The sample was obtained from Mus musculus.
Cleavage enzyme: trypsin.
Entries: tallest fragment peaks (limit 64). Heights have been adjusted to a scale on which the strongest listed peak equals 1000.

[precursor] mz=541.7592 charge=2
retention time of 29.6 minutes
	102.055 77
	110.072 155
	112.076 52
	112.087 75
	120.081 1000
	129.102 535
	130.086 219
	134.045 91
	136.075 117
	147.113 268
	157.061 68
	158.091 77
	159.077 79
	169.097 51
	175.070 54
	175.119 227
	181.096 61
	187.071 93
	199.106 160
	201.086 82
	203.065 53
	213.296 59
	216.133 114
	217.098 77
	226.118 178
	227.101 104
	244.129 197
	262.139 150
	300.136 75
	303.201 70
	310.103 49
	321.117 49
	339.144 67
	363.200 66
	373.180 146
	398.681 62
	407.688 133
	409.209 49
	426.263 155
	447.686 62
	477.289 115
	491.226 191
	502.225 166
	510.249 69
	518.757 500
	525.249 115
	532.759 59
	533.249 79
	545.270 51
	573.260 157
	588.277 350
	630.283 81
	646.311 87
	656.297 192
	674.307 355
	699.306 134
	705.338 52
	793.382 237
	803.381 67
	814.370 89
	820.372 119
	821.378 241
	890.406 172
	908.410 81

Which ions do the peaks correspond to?
y1 +K (147.113), y2 +S(fo) (262.139), y3 +F (409.209), y4 +T (510.249), b3 +RTD (373.180), b4 +E (502.225), b5 +A (573.260), b6 +T (674.307), b7 +F (821.378), y1-H2O (129.102), y1-NH3 (130.086), y2-H2O (244.129), y8-H2O (908.410), b6-H2O (656.297), a5 (545.270), a6 (646.311), a7 (793.382), p-H2O++ (532.759), p-NH3++ (533.249), immonium E (102.055), immonium R-NH3 (112.087), immonium F (120.081)

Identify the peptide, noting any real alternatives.
RTDEATFS(fo)K (confidence 90%)

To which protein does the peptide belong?
Acylglycerol kinase, mitochondrial (Agk, Q9ESW4), residues 138 to 146.